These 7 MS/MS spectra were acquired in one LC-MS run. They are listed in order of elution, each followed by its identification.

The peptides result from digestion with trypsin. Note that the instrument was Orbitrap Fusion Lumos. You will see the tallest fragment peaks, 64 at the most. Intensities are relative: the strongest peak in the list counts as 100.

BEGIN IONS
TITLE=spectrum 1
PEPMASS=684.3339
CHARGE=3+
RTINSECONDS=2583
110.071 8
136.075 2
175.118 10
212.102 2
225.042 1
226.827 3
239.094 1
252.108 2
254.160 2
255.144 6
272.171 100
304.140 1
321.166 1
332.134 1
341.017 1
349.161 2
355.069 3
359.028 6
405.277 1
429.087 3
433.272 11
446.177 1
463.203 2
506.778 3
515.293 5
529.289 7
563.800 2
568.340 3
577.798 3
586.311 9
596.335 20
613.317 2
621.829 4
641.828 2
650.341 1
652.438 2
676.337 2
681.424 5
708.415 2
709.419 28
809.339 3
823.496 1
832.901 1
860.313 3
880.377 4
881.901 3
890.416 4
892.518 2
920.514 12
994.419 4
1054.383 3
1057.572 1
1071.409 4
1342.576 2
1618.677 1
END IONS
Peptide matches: {"[TMTpro]-QYLPNHNAGSYDDPR": "99%"}
Formula: C83[13C]7H132N24[15N]2O29
Monoisotopic mass: 2049.9829 Da
Intensity explained: 84%
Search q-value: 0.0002
Precursor neutral mass: 2049.980 Da
Ions assigned:
m/z 110.071: immonium H
m/z 136.075: immonium Y
m/z 175.118: y1
m/z 212.102: internal-PN
m/z 252.108: internal-NH
m/z 254.160: y2-H2O
m/z 255.144: y2-NH3
m/z 272.171: y2
m/z 349.161: internal-PNH
m/z 405.277: a1
m/z 433.272: b1
m/z 463.203: internal-PNHN
m/z 529.289: b6 2+
m/z 568.340: a2
m/z 577.798: b7-NH3 2+
m/z 586.311: b7 2+
m/z 596.335: b2
m/z 613.317: b8-NH3 2+
m/z 621.829: b8 2+
m/z 641.828: b9-NH3 2+
m/z 650.341: b9 2+
m/z 681.424: a3
m/z 709.419: b3
m/z 809.339: y7
m/z 832.901: b12 2+
m/z 880.377: y8
m/z 881.901: b13-NH3 2+
m/z 890.416: b13 2+
m/z 892.518: a5
m/z 920.514: b5
m/z 994.419: y9
m/z 1057.572: b6
m/z 1342.576: y12

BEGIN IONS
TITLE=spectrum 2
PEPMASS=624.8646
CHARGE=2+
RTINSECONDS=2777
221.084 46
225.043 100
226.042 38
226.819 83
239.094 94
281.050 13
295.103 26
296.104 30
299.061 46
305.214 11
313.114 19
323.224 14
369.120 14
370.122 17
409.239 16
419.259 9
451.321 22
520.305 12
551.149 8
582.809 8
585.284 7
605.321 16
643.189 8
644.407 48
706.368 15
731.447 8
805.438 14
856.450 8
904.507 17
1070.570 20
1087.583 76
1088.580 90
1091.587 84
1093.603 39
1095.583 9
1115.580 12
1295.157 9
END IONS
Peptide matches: {"[TMTpro]-NADTVVIGR": "90%"}
Formula: C47[13C]7H94N14[15N]2O17
Monoisotopic mass: 1247.7158 Da
Intensity explained: 12%
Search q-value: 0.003
Precursor neutral mass: 1247.715 Da
Ions assigned:
m/z 305.214: tag ion
m/z 419.259: b1
m/z 605.321: b3
m/z 644.407: y6
m/z 706.368: b4
m/z 805.438: b5
m/z 904.507: b6

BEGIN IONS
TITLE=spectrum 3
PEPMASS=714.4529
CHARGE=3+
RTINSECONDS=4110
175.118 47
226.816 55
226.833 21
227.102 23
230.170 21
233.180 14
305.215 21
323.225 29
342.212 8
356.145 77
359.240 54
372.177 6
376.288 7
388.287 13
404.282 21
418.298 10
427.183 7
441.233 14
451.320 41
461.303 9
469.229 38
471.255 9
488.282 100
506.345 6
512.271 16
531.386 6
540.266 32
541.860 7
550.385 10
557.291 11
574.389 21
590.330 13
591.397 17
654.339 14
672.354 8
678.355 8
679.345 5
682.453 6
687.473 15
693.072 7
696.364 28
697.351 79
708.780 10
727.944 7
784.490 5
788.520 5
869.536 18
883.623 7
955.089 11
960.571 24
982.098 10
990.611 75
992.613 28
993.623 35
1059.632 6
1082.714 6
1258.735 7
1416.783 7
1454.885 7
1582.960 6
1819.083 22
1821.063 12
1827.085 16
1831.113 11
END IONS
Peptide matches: {"[TMTpro]-VGLLTGDVAQK[TMTpro]K[TMTpro]": "99%"}
Formula: C78[13C]21H172N18[15N]6O26
Monoisotopic mass: 2140.3401 Da
Intensity explained: 21%
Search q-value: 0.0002
Precursor neutral mass: 2140.337 Da
Ions assigned:
m/z 305.215: tag ion
m/z 376.288: a1
m/z 404.282: b1
m/z 451.320: y1
m/z 461.303: b2
m/z 506.345: y3 2+
m/z 541.860: y4 2+
m/z 574.389: b3
m/z 591.397: y5 2+
m/z 687.473: b4
m/z 708.780: parent-NH3 3+
m/z 727.944: y8 2+
m/z 784.490: y9 2+
m/z 788.520: b5
m/z 869.536: y11 2+
m/z 883.623: y2
m/z 960.571: b7
m/z 1059.632: b8
m/z 1082.714: y4
m/z 1258.735: b10
m/z 1454.885: y8

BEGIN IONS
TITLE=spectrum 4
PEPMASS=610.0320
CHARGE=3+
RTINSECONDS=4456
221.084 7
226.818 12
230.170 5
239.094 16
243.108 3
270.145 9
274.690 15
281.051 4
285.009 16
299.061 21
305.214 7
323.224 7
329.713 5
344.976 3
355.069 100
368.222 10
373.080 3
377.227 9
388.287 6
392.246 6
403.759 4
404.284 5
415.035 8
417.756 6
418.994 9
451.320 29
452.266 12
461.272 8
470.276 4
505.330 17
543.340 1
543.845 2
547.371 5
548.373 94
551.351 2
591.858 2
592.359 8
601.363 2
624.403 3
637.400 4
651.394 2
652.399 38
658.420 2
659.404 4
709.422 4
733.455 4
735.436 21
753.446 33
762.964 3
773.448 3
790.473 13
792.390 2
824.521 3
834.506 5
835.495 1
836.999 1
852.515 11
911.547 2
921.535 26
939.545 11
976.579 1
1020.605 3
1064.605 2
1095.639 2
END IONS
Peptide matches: {"[TMTpro]-SLFTVSVGGQPK[TMTpro]": "99%"}
Formula: C71[13C]14H140N16[15N]4O23
Monoisotopic mass: 1827.0751 Da
Intensity explained: 52%
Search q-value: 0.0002
Precursor neutral mass: 1827.074 Da
Ions assigned:
m/z 243.108: internal-GGQ
m/z 274.690: y2 2+
m/z 305.214: tag ion
m/z 392.246: b1
m/z 451.320: y1
m/z 505.330: b2
m/z 548.373: y2
m/z 624.403: a3
m/z 652.399: b3
m/z 658.420: y3-H2O
m/z 659.404: y3-NH3
m/z 733.455: y4
m/z 735.436: b4-H2O
m/z 753.446: b4
m/z 773.448: y5-NH3
m/z 790.473: y5
m/z 824.521: a5
m/z 834.506: b5-H2O
m/z 852.515: b5
m/z 911.547: a6
m/z 921.535: b6-H2O
m/z 939.545: b6
m/z 976.579: y7
m/z 1020.605: b7-H2O
m/z 1095.639: b8

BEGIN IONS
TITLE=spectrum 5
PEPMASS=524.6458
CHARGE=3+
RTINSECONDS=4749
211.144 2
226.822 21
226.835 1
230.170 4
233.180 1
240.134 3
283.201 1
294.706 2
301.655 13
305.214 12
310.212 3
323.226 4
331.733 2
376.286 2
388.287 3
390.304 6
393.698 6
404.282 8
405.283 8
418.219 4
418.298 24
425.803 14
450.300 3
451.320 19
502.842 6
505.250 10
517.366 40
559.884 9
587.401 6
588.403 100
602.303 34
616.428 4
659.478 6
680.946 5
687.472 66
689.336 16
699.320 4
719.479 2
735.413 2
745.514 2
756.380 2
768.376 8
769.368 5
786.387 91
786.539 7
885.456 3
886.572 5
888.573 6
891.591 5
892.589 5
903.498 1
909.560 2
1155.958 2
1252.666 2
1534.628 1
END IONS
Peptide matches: {"[TMTpro]-LVAVVPSPSWGR": "99%"}
Formula: C67[13C]7H119N17[15N]2O18
Monoisotopic mass: 1570.9156 Da
Intensity explained: 72%
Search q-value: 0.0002
Precursor neutral mass: 1570.916 Da
Ions assigned:
m/z 301.655: y5 2+
m/z 305.214: tag ion
m/z 390.304: a1
m/z 393.698: y7 2+
m/z 418.219: y3
m/z 418.298: b1
m/z 505.250: y4
m/z 517.366: b2
m/z 588.403: b3
m/z 602.303: y5
m/z 659.478: a4
m/z 687.472: b4
m/z 689.336: y6
m/z 768.376: y7-H2O
m/z 769.368: y7-NH3
m/z 786.387: y7
m/z 786.539: b5
m/z 885.456: y8

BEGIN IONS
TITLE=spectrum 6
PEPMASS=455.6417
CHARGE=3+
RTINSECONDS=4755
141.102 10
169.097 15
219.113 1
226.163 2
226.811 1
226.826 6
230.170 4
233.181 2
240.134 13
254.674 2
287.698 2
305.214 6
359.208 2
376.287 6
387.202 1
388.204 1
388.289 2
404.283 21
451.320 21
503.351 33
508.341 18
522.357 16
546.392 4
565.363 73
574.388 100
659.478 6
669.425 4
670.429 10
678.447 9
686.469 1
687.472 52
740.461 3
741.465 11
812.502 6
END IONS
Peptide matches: {"[TMTpro]-VVALLGGK[TMTpro]": "99%"}
Formula: C51[13C]14H115N11[15N]4O15
Monoisotopic mass: 1363.9048 Da
Intensity explained: 76%
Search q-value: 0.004
Precursor neutral mass: 1363.903 Da
Ions assigned:
m/z 226.163: y1 2+
m/z 254.674: y2 2+
m/z 305.214: tag ion
m/z 376.287: a1
m/z 404.283: b1
m/z 451.320: y1
m/z 503.351: b2
m/z 508.341: y2
m/z 546.392: a3
m/z 565.363: y3
m/z 574.388: b3
m/z 659.478: a4
m/z 678.447: y4
m/z 687.472: b4

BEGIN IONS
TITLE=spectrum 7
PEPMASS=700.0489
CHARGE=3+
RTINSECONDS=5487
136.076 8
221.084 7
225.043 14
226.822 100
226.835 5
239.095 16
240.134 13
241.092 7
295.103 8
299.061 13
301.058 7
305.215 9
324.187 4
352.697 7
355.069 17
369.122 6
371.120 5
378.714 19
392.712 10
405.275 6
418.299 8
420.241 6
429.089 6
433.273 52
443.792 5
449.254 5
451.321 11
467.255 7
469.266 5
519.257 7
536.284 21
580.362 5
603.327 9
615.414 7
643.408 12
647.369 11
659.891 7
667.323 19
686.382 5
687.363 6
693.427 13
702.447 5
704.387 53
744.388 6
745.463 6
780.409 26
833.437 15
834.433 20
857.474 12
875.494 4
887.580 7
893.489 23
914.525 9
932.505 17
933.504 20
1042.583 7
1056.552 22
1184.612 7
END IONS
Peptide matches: {"[TMTpro]-DLNGPLQYLLMPTYR": "99%"}
Formula: C90[13C]7H153N21[15N]2O26S
Monoisotopic mass: 2097.1253 Da
Intensity explained: 31%
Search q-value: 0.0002
Precursor neutral mass: 2097.125 Da
Ions assigned:
m/z 136.076: immonium Y
m/z 305.215: tag ion
m/z 420.241: b1
m/z 519.257: y4-NH3
m/z 536.284: y4
m/z 647.369: b3
m/z 667.323: y5
m/z 686.382: b4-H2O
m/z 687.363: b4-NH3
m/z 704.387: b4
m/z 780.409: y6
m/z 893.489: y7
m/z 914.525: b6
m/z 1042.583: b7
m/z 1056.552: y8
m/z 1184.612: y9